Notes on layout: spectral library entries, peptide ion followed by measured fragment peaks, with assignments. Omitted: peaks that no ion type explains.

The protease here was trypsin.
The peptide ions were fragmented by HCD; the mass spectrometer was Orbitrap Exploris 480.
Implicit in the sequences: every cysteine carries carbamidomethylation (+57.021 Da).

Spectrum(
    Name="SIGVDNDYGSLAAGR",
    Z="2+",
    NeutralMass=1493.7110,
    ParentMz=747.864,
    data={173.127: (100.00, "a2"), 1138.504: (83.69, "y11"), 136.075: (75.83, "imm Y"), 129.101: (64.99, "internal GV-CO"), 794.411: (53.66, "y8"), 631.350: (53.42, "y7"), 1294.594: (52.54, "y13"), 258.143: (51.56, "b3"), 201.122: (45.85, "b2"), 1023.479: (33.03, "y10"), 909.438: (25.63, "y9"), 374.215: (18.01, "y4"), 175.118: (16.25, "y1"), 1006.447: (16.17, "y10-NH3"), 232.139: (15.55, "y2"), 303.175: (14.32, "y3"), 157.096: (13.43, "internal GV"), 171.112: (11.76, "internal IG"), 336.116: (11.65, "internal DYG"), 143.117: (10.02, "internal IG-CO"), 574.332: (9.95, "y6"), 1237.572: (9.64, "y12"), 1121.479: (9.51, "y11-NH3"), 487.300: (9.28, "y5"), 272.122: (8.95, "internal GVD"), 230.075: (7.48, "internal DN"), 345.101: (6.74, "internal DND")}
)
Confidence: 98%

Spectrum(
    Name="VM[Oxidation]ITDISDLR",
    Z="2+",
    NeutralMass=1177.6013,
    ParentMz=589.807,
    data={932.495: (100.00, "y8"), 288.200: (92.73, "y2"), 175.118: (81.38, "y1"), 819.411: (72.19, "y7"), 247.109: (63.60, "b2"), 603.339: (32.04, "y5"), 183.112: (31.77, "b2-CH4SO"), 718.369: (25.14, "y6")}
)
Confidence: 99%

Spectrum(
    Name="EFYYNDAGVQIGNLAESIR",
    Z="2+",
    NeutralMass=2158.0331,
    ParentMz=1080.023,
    data={136.075: (100.00, "imm Y"), 1100.598: (70.06, "y10"), 859.454: (67.02, "y8"), 1256.688: (55.09, "y12"), 277.116: (36.51, "b2"), 1327.723: (34.27, "y13"), 972.538: (32.79, "y9"), 175.117: (29.67, "y1"), 1557.791: (26.09, "y15 iso1"), 1556.780: (24.24, "y15"), 249.122: (21.27, "a2"), 1442.740: (20.67, "y14"), 1199.656: (19.69, "y11"), 120.080: (18.79, "imm F"), 440.177: (18.16, "b3"), 575.305: (16.30, "y5"), 1720.851: (14.29, "y16 iso1"), 375.230: (11.65, "y3"), 422.167: (11.23, "b3-H2O"), 1083.569: (11.14, "y10-NH3"), 299.134: (10.55, "internal YY-CO"), 201.122: (10.34, "internal SI"), 393.138: (9.32, "internal YND"), 802.436: (9.13, "y7"), 504.271: (8.49, "y4"), 1719.859: (7.96, "y16"), 171.112: (7.56, "internal IG"), 228.131: (6.31, "internal VQ"), 173.127: (6.30, "internal SI-CO"), 143.117: (5.78, "internal IG-CO"), 244.091: (5.68, "internal DAG"), 327.129: (5.47, "internal YY"), 688.405: (5.14, "y6")}
)
Confidence: 99%

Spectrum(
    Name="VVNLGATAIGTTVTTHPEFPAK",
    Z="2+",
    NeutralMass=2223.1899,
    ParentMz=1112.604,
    data={1385.698: (100.00, "y13"), 688.361: (58.45, "y6"), 313.185: (57.96, "b3"), 1498.780: (46.19, "y14"), 1569.819: (30.91, "y15"), 1798.924: (28.74, "y18"), 1670.872: (27.29, "y16"), 315.200: (24.43, "y3"), 1027.514: (19.01, "y9"), 1328.672: (17.42, "y12"), 199.143: (15.87, "b2"), 709.390: (15.48, "b8-NH3"), 708.397: (15.32, "b8-H2O"), 1227.623: (15.19, "y11"), 228.133: (14.95, "internal NL"), 825.418: (11.69, "y7"), 726.410: (11.63, "b8"), 462.267: (10.70, "y4"), 200.138: (10.64, "y2-H2O"), 1741.909: (10.32, "y17"), 637.362: (9.95, "b7-H2O"), 356.188: (9.84, "internal NLGA"), 285.154: (9.69, "internal NLG"), 1126.579: (9.56, "y10"), 171.148: (9.30, "a2"), 1367.682: (8.79, "y13-H2O"), 384.221: (8.37, "internal VNLG"), 638.351: (8.19, "b7-NH3"), 554.327: (8.13, "b6"), 926.462: (7.74, "y8"), 537.301: (7.58, "b6-NH3"), 398.275: (7.56, "a4"), 655.375: (7.00, "b7"), 426.271: (6.85, "b4"), 483.293: (6.57, "b5"), 214.118: (6.56, "internal VN"), 327.199: (6.02, "internal VNL"), 147.111: (5.31, "y1"), 839.493: (5.31, "b9"), 1480.771: (5.22, "y14-H2O"), 1103.591: (4.44, "precursor-H2O 2+"), 822.473: (4.39, "b9-NH3"), 1780.907: (4.37, "y18-H2O"), 1652.841: (4.24, "y16-H2O")}
)
Confidence: 99%

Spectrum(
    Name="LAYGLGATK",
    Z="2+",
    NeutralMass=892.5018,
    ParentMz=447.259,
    data={136.075: (100.00, "imm Y"), 129.102: (24.60, "y1-H2O"), 157.133: (17.31, "a2"), 147.112: (12.55, "y1"), 780.415: (12.37, "y8"), 709.388: (10.80, "y7"), 185.127: (7.90, "b2"), 130.086: (7.43, "y1-NH3"), 546.328: (7.19, "y6"), 248.160: (4.46, "y2")}
)
Confidence: 99%